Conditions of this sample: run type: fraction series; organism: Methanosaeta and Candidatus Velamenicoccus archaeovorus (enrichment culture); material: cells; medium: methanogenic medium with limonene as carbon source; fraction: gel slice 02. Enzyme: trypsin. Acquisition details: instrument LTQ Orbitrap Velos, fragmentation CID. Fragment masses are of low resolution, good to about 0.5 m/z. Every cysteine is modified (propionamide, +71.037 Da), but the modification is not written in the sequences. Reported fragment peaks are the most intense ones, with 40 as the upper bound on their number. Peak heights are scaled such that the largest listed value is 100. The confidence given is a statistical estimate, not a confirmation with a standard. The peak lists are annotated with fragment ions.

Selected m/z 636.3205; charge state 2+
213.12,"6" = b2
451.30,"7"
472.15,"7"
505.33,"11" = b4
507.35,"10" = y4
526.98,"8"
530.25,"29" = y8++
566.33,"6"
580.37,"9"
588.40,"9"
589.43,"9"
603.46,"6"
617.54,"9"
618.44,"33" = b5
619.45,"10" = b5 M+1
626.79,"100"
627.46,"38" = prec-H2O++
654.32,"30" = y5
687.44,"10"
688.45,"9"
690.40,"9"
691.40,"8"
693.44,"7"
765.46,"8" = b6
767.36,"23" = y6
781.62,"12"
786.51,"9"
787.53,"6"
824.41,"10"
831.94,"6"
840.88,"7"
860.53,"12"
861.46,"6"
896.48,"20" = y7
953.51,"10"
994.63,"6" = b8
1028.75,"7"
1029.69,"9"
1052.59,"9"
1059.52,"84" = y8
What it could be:
1. VIYEIFNDMK, 99%
PTMs: none
Error: -0.2 ppm
Matched intensity: 50%
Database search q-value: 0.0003
Order not shown by the fragments: V1-I2, N7-D8, M9-K10